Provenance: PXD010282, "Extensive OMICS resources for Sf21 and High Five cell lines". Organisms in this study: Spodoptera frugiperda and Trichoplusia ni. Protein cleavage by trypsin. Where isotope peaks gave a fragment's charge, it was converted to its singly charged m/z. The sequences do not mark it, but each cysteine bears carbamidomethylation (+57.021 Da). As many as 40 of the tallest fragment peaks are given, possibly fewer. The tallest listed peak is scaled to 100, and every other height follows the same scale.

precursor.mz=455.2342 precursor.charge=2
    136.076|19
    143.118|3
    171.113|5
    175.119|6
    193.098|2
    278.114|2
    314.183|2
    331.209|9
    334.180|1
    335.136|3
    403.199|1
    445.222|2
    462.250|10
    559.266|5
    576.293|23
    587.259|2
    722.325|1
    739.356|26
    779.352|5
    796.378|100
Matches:
* IGYNMGVR - secure, 99%
Formula: C39H64N12O11S
Precursor mass error: +0.0 ppm
Intensity explained: 98%
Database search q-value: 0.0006
Neutral mass: 908.454 Da
Order not fixed by the main ion series: G6-V7
Labelled peaks:
ion	m/z
immonium Y	136.076
a2	143.118
b2	171.113
y1	175.119
YN internal	278.114
y3-NH3	314.183
y3	331.209
b3	334.180
GYN internal	335.136
y4-NH3	445.222
y4	462.250
y5-NH3	559.266
y5	576.293
y6-NH3	722.325
y6	739.356
y7-NH3	779.352
y7	796.378